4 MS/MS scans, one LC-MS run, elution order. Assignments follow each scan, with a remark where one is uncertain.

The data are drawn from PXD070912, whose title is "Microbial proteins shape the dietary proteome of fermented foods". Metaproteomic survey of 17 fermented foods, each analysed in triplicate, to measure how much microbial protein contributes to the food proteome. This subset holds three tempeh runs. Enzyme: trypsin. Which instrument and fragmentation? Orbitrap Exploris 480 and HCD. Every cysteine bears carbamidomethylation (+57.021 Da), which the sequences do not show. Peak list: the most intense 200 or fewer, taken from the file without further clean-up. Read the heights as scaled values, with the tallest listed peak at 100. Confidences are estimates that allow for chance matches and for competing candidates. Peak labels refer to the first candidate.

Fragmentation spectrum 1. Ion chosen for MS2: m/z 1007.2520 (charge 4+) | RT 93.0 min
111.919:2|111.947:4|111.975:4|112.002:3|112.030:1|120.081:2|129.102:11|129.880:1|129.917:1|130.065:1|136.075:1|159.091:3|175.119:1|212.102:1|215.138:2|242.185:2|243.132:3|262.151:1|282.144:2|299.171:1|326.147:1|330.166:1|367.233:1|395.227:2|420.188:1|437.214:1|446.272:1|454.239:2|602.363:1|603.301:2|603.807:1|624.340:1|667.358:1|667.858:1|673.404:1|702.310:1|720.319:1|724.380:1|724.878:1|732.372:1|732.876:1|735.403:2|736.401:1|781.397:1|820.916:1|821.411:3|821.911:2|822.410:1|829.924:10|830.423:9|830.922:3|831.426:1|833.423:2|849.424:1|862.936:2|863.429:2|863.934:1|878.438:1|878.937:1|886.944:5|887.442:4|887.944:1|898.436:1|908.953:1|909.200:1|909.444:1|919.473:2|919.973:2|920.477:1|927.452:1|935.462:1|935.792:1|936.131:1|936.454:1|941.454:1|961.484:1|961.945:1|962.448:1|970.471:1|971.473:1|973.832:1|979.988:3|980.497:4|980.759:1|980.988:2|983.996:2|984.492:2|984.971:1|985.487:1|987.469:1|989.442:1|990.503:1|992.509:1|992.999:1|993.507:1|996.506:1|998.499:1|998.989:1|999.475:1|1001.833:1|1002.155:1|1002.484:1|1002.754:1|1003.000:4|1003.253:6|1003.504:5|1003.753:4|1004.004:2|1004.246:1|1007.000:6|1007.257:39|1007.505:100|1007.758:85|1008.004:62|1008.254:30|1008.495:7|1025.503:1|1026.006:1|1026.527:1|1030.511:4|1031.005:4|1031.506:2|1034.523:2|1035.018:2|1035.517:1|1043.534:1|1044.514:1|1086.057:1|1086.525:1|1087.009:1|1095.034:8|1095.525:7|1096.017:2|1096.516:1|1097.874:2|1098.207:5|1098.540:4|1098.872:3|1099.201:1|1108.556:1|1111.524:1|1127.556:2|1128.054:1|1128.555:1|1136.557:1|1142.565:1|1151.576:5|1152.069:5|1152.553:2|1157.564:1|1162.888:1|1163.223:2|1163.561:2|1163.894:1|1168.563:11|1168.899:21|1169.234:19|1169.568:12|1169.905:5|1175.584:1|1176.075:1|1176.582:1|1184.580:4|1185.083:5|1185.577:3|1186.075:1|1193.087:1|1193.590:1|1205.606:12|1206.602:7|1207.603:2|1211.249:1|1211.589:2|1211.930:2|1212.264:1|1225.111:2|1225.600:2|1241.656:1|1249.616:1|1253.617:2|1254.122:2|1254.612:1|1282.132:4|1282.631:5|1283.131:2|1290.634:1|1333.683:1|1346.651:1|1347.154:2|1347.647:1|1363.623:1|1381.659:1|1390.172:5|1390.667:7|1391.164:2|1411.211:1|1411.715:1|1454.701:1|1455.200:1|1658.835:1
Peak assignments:
175.12 → y1 +R
262.15 → y2 +S
446.27 → y4 +AL
602.36 → y6 +GV
673.40 → y7 +A
833.42 → y8 +C
961.48 → y9 +Q
1108.56 → y10 +F
1205.61 → y11 +P
603.30 → y11^2
1333.68 → y12 +K
667.36 → y12^2
724.38 → y13^2 +N
781.40 → y14^2 +N
1658.84 → y15 +P
829.92 → y15^2
886.94 → y16^2 +N
979.99 → y17^2 +W
1030.51 → y18^2 +T
1095.03 → y19^2 +E
1151.58 → y20^2 +I
1225.11 → y21^2 +F
1253.62 → y22^2 +G
1282.13 → y23^2 +G
1346.65 → y24^2 +E
1390.17 → y25^2 +S
1454.70 → y26^2 +E
1097.87 → y29^3 +NRI
1168.56 → y31^3 +PD
1211.25 → y32^3 +K
282.14 → b3 +LN[Ammonia-loss]A
395.23 → b4 +L
735.40 → b7 +KPD
624.34 → b11^2
732.37 → b13^2 +SE
862.94 → b16^2 +GGF
919.47 → b17^2 +I
984.00 → b18^2 +E
1034.52 → b19^2 +T
1127.56 → b20^2 +W
1184.58 → b21^2 +N
898.44 → b24^3 +PNN
1411.21 → b25^2 +K
820.92 → y15-H2O^2
821.41 → y15-NH3^2
878.44 → y16-NH3^2
971.47 → y17-NH3^2
1086.53 → y19-NH3^2
1142.57 → y20-H2O^2
1381.66 → y25-NH3^2
1025.50 → b19-H2O^2
1175.58 → b21-H2O^2
1176.08 → b21-NH3^2
367.23 → a4
1002.75 → precursor-H2O^4
1003.00 → precursor-NH3^4
1007.26 → precursor^4
212.10 → int(NP)
215.14 → int(IE-CO)
242.19 → int(LK)
243.13 → int(IE)
299.17 → int(AGVA)
326.15 → int(NPN)
330.17 → int(IES)
454.24 → int(PNNK)
120.08 → F immonium
159.09 → W immonium
603.81 → y11^2 13C
667.86 → y12^2 13C
724.88 → y13^2 13C
732.88 → b13^2 13C
736.40 → b7 13C
821.91 → y15-NH3^2 13C
822.41 → y15-NH3^2 13C2
830.42 → y15^2 13C
830.92 → y15^2 13C2
831.43 → y15^2 13C3
878.94 → y16-NH3^2 13C
887.44 → y16^2 13C
887.94 → y16^2 13C2
919.97 → b17^2 13C
920.48 → b17^2 13C2
980.50 → y17^2 13C
984.49 → b18^2 13C
1003.25 → precursor-NH3^4 13C
1003.50 → precursor-NH3^4 13C2
1003.75 → precursor-NH3^4 13C3
1007.51 → precursor^4 13C
1007.76 → precursor^4 13C2
1008.00 → precursor^4 13C3
1026.01 → b19-H2O^2 13C
1031.01 → y18^2 13C
1031.51 → y18^2 13C2
1035.02 → b19^2 13C
1035.52 → b19^2 13C2
1098.21 → y29^3 13C
1098.54 → y29^3 13C2
1098.87 → y29^3 13C3
1128.05 → b20^2 13C
1128.56 → b20^2 13C2
1152.07 → y20^2 13C
1168.90 → y31^3 13C
1169.23 → y31^3 13C2
1169.57 → y31^3 13C3
1176.58 → b21-NH3^2 13C
1185.08 → b21^2 13C
1185.58 → b21^2 13C2
1186.08 → b21^2 13C3
1206.60 → y11 13C
1207.60 → y11 13C2
1211.59 → y32^3 13C
1211.93 → y32^3 13C2
1212.26 → y32^3 13C3
1254.12 → y22^2 13C
1282.63 → y23^2 13C
1283.13 → y23^2 13C2
1347.15 → y24^2 13C
1347.65 → y24^2 13C2
1390.67 → y25^2 13C
1391.16 → y25^2 13C2
1411.72 → b25^2 13C
1455.20 → y26^2 13C
Best match: LN[Ammonia-loss]ALKPDNRIESEGGFIETWNPNNKPFQCAGVALSR, 60%; else LNALKPDN[Ammonia-loss]RIESEGGFIETWNPNNKPFQCAGVALSR, 10%; else something else, 30%
The fragments leave the site open.
Precursor neutral mass: 4024.979 Da

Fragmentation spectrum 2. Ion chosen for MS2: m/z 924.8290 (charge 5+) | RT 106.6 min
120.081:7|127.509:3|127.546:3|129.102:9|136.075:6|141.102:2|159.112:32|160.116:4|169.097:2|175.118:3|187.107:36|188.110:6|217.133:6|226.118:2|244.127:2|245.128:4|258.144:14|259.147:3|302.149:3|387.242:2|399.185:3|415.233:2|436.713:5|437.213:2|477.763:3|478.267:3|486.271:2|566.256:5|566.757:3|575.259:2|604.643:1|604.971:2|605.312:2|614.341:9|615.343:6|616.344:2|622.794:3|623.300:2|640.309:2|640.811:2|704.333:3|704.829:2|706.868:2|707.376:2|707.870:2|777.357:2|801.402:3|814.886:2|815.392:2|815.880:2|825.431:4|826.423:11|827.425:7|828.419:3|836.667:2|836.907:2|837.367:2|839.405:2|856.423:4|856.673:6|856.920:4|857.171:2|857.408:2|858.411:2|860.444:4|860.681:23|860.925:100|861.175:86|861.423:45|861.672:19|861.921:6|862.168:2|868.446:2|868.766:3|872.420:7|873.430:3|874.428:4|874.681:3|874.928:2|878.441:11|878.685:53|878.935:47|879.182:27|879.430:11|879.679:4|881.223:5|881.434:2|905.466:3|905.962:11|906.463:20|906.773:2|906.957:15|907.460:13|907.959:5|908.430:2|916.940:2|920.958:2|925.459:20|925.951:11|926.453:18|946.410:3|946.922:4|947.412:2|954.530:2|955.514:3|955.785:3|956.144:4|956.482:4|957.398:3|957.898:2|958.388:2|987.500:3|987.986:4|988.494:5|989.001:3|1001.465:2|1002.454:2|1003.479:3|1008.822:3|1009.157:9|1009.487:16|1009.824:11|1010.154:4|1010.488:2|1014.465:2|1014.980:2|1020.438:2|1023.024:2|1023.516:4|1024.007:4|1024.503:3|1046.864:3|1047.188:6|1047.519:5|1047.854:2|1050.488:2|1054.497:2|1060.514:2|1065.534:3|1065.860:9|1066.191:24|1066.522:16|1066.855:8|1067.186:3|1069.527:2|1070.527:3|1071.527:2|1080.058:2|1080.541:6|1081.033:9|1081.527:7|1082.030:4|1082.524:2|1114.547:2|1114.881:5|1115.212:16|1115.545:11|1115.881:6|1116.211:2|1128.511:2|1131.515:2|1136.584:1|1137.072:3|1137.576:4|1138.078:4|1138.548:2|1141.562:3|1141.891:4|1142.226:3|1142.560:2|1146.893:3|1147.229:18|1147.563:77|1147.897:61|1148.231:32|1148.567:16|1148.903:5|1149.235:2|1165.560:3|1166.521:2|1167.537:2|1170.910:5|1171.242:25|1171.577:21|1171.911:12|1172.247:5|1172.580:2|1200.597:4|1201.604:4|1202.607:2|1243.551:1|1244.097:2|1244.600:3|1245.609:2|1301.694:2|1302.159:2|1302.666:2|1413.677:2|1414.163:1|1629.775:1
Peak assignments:
175.12 → y1 +R
872.42 → y7
436.71 → y7^2
1001.47 → y8 +E
946.41 → y16^2
777.36 → b7
1002.45 → b9 +PQ
1131.52 → b10 +E
566.26 → b10^2
1244.60 → b11 +I
622.79 → b11^2
704.33 → b12^2 +Y
1413.68 → b25^2
1243.55 → y21-NH3^2
908.43 → b16-H2O^2
1050.49 → b19-H2O^2
120.08 → F immonium
136.08 → Y immonium
437.21 → y7^2 13C
566.76 → b10^2 13C
623.30 → b11^2 13C
704.83 → b12^2 13C
873.43 → y7 13C
1245.61 → b11 13C
Best match: RPSYTN[Deamidated]GPQEIYIQQGNGIFGM[Oxidation]IFPGCPSTYQEPQESQQR, 40%; else RPSYTN[Deamidated]GPQEIYIQQGNGIFGMIFP[Oxidation]GCPSTYQEPQESQQR, 10%; else something else, 50%
The fragments leave the site open.
Precursor neutral mass: 4619.109 Da

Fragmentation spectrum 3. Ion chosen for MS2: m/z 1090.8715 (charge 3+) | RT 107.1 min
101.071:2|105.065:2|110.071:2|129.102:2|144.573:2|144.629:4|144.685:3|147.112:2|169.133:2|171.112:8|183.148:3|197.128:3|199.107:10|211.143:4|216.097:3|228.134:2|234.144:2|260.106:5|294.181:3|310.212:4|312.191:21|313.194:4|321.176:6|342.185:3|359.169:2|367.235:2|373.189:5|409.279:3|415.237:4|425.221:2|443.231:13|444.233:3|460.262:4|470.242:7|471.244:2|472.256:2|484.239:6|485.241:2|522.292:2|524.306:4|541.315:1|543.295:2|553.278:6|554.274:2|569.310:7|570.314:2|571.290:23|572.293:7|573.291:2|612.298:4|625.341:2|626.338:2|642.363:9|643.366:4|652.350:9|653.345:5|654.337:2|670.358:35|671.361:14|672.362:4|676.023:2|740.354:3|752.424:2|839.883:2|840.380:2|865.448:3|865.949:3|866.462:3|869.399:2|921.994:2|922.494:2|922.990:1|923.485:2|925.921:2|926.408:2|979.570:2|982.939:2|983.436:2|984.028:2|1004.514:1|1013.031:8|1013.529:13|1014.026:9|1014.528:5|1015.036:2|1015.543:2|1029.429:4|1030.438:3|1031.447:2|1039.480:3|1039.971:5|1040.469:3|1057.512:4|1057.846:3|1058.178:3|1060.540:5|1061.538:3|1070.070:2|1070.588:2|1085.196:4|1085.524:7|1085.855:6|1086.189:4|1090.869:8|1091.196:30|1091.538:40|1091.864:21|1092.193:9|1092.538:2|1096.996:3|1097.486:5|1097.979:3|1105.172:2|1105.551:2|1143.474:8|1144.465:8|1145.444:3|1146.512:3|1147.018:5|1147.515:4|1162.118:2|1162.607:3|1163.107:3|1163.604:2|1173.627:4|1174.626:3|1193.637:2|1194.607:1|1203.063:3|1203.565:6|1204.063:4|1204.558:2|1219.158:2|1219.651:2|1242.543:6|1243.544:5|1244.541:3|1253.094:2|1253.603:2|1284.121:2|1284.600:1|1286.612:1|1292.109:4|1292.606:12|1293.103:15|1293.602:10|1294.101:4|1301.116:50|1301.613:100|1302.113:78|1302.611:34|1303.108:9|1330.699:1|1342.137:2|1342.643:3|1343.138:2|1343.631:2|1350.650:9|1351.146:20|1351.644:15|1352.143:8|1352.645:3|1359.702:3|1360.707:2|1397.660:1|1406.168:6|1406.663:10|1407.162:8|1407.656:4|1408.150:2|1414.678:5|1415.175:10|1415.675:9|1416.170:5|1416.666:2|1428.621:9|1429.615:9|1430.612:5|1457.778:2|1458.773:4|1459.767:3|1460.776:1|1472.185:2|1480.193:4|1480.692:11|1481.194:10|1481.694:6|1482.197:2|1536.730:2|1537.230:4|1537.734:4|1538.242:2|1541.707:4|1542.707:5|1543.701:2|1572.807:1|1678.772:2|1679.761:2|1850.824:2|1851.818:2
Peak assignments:
147.11 → y1 +K
234.14 → y2 +S
321.18 → y3 +S
484.24 → y4 +Y
612.30 → y5 +Q
740.35 → y6 +Q
869.40 → y7 +E
1029.43 → y8 +C
1143.47 → y9 +N
1242.54 → y10 +V
1428.62 → y11 +W
1541.71 → y12 +L
1678.77 → y13 +H
839.88 → y13^2
1850.82 → y15 +GN[Deamidated]
925.92 → y15^2
982.94 → y16^2 +N
1039.48 → y17^2 +L
1097.00 → y18^2 +D
1146.51 → y19^2 +V
1203.06 → y20^2 +L
1301.12 → y22^2 +PV
1350.65 → y23^2 +V
1414.68 → y24^2 +Q
1480.19 → y25^2 +M
1536.73 → y26^2 +L
199.11 → b2 +TP
312.19 → b3 +L
443.23 → b4 +M
571.29 → b5 +Q
670.36 → b6 +V
979.57 → b9 +PVL
865.45 → b16^2
921.99 → b17^2 +L
129.10 → y1-H2O
1292.11 → y22-H2O^2
1292.61 → y22-NH3^2
1342.14 → y23-NH3^2
1406.17 → y24-NH3^2
294.18 → b3-H2O
425.22 → b4-H2O
553.28 → b5-H2O
652.35 → b6-H2O
171.11 → a2
415.24 → a4
543.30 → a5
642.36 → a6
1085.20 → precursor-NH3^3
1090.87 → precursor^3
169.13 → int(VP-CO)
183.15 → int(PL-CO)
197.13 → int(VP)
211.14 → int(PL)
228.13 → int(QV)
260.11 → int(MQ)
310.21 → int(PVL)
342.19 → int(PLM)
373.19 → int(LMQ)
409.28 → int(VPVL)
470.24 → int(PLMQ)
472.26 → int(LMQV)
524.31 → int(PVLVD)
569.31 → int(PLMQV)
101.07 → Q immonium
110.07 → H immonium
313.19 → b3 13C
444.23 → b4 13C
471.24 → int(PLMQ) 13C
485.24 → y4 13C
570.31 → int(PLMQV) 13C
572.29 → b5 13C
573.29 → b5 13C2
643.37 → a6 13C
671.36 → b6 13C
672.36 → b6 13C2
840.38 → y13^2 13C
865.95 → b16^2 13C
922.49 → b17^2 13C
922.99 → b17^2 13C2
923.49 → b17^2 13C3
983.44 → y16^2 13C
1030.44 → y8 13C
1031.45 → y8 13C2
1085.52 → precursor-NH3^3 13C
1085.86 → precursor-NH3^3 13C2
1086.19 → precursor-NH3^3 13C3
1091.20 → precursor^3 13C
1091.54 → precursor^3 13C2
1091.86 → precursor^3 13C3
1147.02 → y19^2 13C
1147.52 → y19^2 13C2
1203.57 → y20^2 13C
1204.06 → y20^2 13C2
1204.56 → y20^2 13C3
1243.54 → y10 13C
1244.54 → y10 13C2
1293.10 → y22-NH3^2 13C
1293.60 → y22-NH3^2 13C2
1294.10 → y22-NH3^2 13C3
1301.61 → y22^2 13C
1302.11 → y22^2 13C2
1302.61 → y22^2 13C3
1342.64 → y23-NH3^2 13C
1343.14 → y23-NH3^2 13C2
1343.63 → y23-NH3^2 13C3
1351.15 → y23^2 13C
1351.64 → y23^2 13C2
1352.14 → y23^2 13C3
1406.66 → y24-NH3^2 13C
1407.16 → y24-NH3^2 13C2
1407.66 → y24-NH3^2 13C3
1415.18 → y24^2 13C
1415.68 → y24^2 13C2
1416.17 → y24^2 13C3
1429.62 → y11 13C
1430.61 → y11 13C2
1480.69 → y25^2 13C
1481.19 → y25^2 13C2
1481.69 → y25^2 13C3
1537.23 → y26^2 13C
1537.73 → y26^2 13C2
1538.24 → y26^2 13C3
1542.71 → y12 13C
1543.70 → y12 13C2
1851.82 → y15 13C
Best match: TPLMQVPVLVDLNGN[Deamidated]HLWVNCEQQYSSK, 50%; else TPLMQVPVLVDLN[Deamidated]GNHLWVNCEQQYSSK, 45%
The fragments leave the site open.
Precursor neutral mass: 3269.593 Da

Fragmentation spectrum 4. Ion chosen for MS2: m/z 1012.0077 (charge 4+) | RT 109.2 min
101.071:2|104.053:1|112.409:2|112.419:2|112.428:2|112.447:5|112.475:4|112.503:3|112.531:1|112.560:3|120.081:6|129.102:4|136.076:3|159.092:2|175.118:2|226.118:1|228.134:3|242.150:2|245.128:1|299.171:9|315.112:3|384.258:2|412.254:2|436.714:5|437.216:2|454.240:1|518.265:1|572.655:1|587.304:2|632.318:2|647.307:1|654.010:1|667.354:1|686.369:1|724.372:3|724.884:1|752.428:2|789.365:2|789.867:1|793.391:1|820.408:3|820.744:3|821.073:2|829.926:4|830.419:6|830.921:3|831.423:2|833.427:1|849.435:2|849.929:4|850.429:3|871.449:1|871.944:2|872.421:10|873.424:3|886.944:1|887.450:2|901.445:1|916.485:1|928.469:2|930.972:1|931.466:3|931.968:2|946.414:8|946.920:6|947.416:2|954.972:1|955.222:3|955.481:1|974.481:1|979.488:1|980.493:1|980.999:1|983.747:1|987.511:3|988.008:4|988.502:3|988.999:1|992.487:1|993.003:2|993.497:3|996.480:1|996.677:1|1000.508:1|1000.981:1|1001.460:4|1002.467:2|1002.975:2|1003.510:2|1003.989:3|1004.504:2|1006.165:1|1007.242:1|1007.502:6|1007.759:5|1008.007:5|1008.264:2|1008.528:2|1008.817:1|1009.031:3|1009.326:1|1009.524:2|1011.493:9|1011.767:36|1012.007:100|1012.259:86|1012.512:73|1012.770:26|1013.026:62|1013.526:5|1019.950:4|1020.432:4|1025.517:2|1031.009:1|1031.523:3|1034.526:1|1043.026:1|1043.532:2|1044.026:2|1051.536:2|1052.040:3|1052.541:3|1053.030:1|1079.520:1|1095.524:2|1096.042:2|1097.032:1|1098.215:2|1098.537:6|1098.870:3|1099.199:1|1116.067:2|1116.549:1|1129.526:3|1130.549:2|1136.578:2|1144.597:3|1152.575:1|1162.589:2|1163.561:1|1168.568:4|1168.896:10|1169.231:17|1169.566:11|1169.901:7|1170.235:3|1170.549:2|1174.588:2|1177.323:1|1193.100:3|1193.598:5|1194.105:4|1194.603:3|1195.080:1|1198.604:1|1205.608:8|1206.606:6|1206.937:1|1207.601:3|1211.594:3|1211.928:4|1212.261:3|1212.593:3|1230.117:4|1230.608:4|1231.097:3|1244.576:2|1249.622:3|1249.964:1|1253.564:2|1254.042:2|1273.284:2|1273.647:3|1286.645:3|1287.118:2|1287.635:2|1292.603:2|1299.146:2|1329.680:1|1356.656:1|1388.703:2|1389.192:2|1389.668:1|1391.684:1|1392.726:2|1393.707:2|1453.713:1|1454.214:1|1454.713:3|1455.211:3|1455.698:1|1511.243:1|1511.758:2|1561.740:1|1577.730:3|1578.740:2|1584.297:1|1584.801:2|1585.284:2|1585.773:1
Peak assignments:
175.12 → y1 +R
833.43 → y8
1205.61 → y11 +PFQ
667.35 → y12^2 +K
724.37 → y13^2 +N
829.93 → y15^2 +PN
886.94 → y16^2 +N
1454.71 → y26^2
1511.24 → y27^2 +I
1098.22 → y29^3 +N[Deamidated]R
1168.90 → y31^3 +PD
1211.59 → y32^3 +K
954.97 → y34^4 +AL
228.13 → b2 +LN
299.17 → b3 +A
412.25 → b4 +L
752.43 → b7 +KPD
871.94 → b16^2
928.47 → b17^2 +I
993.00 → b18^2 +E
1043.53 → b19^2 +T
1136.58 → b20^2 +W
1193.60 → b21^2 +N
1299.15 → b23^2 +PN
979.49 → b26^3 +NKP
245.13 → y2-NH3
849.44 → b8-H2O
1034.53 → b19-H2O^2
384.26 → a4
1007.24 → precursor-H2O^4
1007.50 → precursor-NH3^4
454.24 → int(PNNK)
101.07 → Q immonium
120.08 → F immonium
159.09 → W immonium
887.45 → y16^2 13C
955.22 → y34^4 13C
955.48 → y34^4 13C2
993.50 → b18^2 13C
1007.76 → precursor-NH3^4 13C
1008.01 → precursor-NH3^4 13C2
1008.26 → precursor-NH3^4 13C3
1044.03 → b19^2 13C
1169.23 → y31^3 13C
1169.57 → y31^3 13C2
1169.90 → y31^3 13C3
1194.11 → b21^2 13C
1194.60 → b21^2 13C2
1206.61 → y11 13C
1207.60 → y11 13C2
1211.93 → y32^3 13C
1212.26 → y32^3 13C2
1212.59 → y32^3 13C3
1455.21 → y26^2 13C
1511.76 → y27^2 13C
Best match: LNALKPDN[Deamidated]RIESEGGFIETWNPNNKPFQCAGVALSR as its M+1 isotope, 35%; else LNALKPDN[Deamidated]RIESEGGFIETWNPN[Deamidated]NKPFQCAGVALSR, 30%; else LNALKPDN[Deamidated]RIESEGGFIETWNPNN[Deamidated]KPFQCAGVALSR, 20%; else something else, 15%
Precursor neutral mass: 4044.002 Da (M+1 peak)